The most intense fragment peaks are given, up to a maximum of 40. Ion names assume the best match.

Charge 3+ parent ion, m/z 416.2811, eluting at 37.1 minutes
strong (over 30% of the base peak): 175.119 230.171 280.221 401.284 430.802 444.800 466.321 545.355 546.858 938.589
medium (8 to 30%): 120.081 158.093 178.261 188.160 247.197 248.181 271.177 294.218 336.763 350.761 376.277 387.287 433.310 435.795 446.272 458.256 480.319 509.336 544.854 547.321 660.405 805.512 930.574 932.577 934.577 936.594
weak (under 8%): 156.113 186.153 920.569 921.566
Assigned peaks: 175.119 = y1 +R, 446.272 = y4 +SAL, 547.321 = y5 +T, 660.405 = y6 +I, 294.218 = b1^2+ +[TMT6plex]-K[TMT6plex], 350.761 = b2^2+ +I, 401.284 = b3^2+ +T, 444.800 = b4^2+ +S, 480.319 = b5^2+ +A, 158.093 = y1-NH3, 271.177 = y2-NH3, 435.795 = b4-H2O^2+, 230.171 = whole tag
Best hit: [TMT6plex]-K[TMT6plex]ITSALR (confidence 0.99)
Calculated monoisotopic mass: 1245.8175 Da
Backbone bonds with an ion: 6 of 6
Residues whose order the peaks leave open: none

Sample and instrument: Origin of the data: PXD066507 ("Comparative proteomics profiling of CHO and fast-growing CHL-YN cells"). The biological material was derived from Cricetulus griseus. Sample conditions: tmt channels: CHO-K1-IgG cells, CHL-YN-IgG cells, lung tissue (triplicates); fraction: 24. The enzyme used for digestion was trypsin. Note that the data were acquired on Orbitrap Fusion Lumos with HCD fragmentation.